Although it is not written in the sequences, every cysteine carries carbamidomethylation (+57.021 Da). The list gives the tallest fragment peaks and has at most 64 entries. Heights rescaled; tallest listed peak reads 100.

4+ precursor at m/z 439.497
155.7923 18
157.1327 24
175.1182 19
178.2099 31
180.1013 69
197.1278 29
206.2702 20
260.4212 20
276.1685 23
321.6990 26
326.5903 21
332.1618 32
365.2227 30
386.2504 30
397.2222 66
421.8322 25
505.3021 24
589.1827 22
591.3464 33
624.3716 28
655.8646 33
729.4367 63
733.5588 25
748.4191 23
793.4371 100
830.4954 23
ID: LM(+15.99)ALELFKPFVM(+15.99)KR, probability 0.90
Modifications: oxidation on M2 and oxidation on M12 | Molecular formula: C82H135N19O19S2 | Bond coverage: 5 of 13 | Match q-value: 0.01 | Protein match: DNA-directed RNA polymerase subunit beta' (rpoC, A0QS66) | Organism: Mycolicibacterium smegmatis | Order taken from the database: L1-A3, L6-K8, P9-K13
Interpreted peaks: y1 (175.1182), b2-CH4SO (197.1278), b3 (332.1618), y6-CH4SO²⁺ (365.2227), y3-CH4SO (386.2504), y6²⁺ (397.2222), y9²⁺ (591.3464), y10²⁺ (655.8646), y6-CH4SO (729.4367), y6 (793.4371)

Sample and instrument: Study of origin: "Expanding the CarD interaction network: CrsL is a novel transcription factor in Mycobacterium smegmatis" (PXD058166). Taxonomy: Mycolicibacterium smegmatis. The sample: material: cells; genotype: CarD-FLAG; treatment: anhydrotetracycline induction; dose: 1 ng/mL anhydrotetracycline; time: exponential phase (6 h); medium: Middlebrook 7H9 with 0.2% glycerol and 0.05% Tween 80; extract: anti-FLAG immunoprecipitation eluate. Cleaved with trypsin. Run on Orbitrap Fusion Lumos, fragmented with HCD.